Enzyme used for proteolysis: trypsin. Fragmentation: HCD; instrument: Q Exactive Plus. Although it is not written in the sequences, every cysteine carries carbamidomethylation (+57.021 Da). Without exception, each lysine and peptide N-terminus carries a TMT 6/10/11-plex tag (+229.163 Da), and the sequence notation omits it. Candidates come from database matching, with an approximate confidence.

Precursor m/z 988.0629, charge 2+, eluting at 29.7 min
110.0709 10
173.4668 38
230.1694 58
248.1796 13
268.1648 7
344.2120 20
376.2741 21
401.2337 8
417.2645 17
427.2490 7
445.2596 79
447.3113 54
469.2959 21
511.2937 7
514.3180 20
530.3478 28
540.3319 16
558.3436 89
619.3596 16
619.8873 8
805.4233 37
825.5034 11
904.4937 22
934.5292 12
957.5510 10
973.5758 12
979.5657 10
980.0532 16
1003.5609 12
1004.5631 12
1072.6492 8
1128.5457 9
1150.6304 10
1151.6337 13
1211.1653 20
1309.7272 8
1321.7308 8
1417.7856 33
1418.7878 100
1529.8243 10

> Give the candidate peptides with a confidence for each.
- NTIPGLFVVGEGDAK (confidence 99%)

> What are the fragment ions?
230.1694  tag ion
268.1648  int IPG
344.2120  b1
376.2741  y1
417.2645  a2
427.2490  b2-H2O
445.2596  b2
447.3113  y2
530.3478  a3
540.3319  b3-H2O
558.3436  b3
619.3596  y4
805.4233  y6
825.5034  b6
904.4937  y7
1003.5609  y8
1004.5631  y8 13C
1150.6304  y9
1151.6337  y9 13C
1417.7856  y12

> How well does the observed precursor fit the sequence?
The deviation from the calculated m/z of 988.0669 is -4.0 ppm.

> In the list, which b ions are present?
b1, b2, b3 and b6.

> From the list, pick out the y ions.
y1, y2, y4, y6, y7, y8, y9 and y12.